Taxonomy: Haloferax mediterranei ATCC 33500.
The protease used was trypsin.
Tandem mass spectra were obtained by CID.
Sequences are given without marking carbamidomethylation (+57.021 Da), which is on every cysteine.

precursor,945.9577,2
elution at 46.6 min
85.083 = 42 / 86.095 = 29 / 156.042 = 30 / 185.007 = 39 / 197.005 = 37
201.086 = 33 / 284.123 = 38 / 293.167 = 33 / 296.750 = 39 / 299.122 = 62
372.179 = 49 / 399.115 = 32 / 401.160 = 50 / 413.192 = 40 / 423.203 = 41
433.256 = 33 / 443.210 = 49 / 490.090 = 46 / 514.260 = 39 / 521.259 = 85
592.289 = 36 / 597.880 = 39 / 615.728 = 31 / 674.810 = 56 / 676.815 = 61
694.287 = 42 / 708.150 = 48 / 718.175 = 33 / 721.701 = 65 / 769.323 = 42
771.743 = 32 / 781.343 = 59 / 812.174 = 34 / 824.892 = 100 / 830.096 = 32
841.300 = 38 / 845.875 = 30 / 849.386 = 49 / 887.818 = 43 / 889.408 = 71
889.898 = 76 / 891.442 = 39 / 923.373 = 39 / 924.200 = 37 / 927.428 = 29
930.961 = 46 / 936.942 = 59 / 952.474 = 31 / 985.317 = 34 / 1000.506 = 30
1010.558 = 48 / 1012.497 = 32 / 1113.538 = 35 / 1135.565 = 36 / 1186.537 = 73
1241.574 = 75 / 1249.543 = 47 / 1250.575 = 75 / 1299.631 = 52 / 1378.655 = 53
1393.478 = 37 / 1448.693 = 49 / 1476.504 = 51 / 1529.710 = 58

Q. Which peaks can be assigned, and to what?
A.
521.26,y5
592.29,y6
891.44,y8
1448.69,y13
824.89,y15^2+
889.41,y16^2+
372.18,b3
443.21,b4
514.26,b5
1186.54,b10
1299.63,b11
676.82,b12-H2O^2+
936.94,p-H2O^2+
86.10,immonium L/I

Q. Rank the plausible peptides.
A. IEEAAKDNEWLAASTDK
Chance of being right: 99%